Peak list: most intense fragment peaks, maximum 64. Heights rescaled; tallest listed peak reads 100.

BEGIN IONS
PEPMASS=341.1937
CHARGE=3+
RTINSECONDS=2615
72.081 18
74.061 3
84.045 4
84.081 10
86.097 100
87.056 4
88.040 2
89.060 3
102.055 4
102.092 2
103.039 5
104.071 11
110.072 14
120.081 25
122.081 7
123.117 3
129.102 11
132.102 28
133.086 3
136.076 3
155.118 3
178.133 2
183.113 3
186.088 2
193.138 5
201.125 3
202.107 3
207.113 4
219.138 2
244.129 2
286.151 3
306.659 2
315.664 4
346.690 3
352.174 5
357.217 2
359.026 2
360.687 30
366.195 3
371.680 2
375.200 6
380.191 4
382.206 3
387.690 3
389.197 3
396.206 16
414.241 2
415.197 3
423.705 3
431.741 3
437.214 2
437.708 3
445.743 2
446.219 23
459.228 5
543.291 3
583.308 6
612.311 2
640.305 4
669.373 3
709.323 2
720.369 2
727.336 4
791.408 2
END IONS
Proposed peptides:
- KDLPEHAVL: confident, 98%
Modifications: none; Formula: C46H76N12O14; Theoretical neutral mass: 1020.5604 Da; Precursor mass error: -1.1 ppm; Explained intensity: 56%; Backbone bonds with an ion: 6 of 8
Fragment matches: 132.102 [y1+]; 244.129 [b2+]; 357.217 [b3+]; 583.308 [b5+]; 720.369 [b6+]; 360.687 [b6++]; 791.408 [b7+]; 396.206 [b7++]; 445.743 [b8++]; 352.174 [b6-NH3++]; 387.690 [b7-NH3++]; 437.214 [int EHAV]; 72.081 [imm. V]; 84.045 [imm. E-H2O]; 84.081 [imm. K-NH3]; 86.097 [imm. L/I]; 88.040 [imm. D]; 102.055 [imm. E]; 110.072 [imm. H]

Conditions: Derived from Homo sapiens. Experimental condition: strain: HMy2.C1R transfected with HLA-B*40:02; material: B lymphoblastoid cells; extract: HLA class I-bound peptides (W6/32 immunoaffinity, acid elution). Digestion: none; peptides measured without protease treatment. MS2 spectra: HCD, acquired on Q Exactive.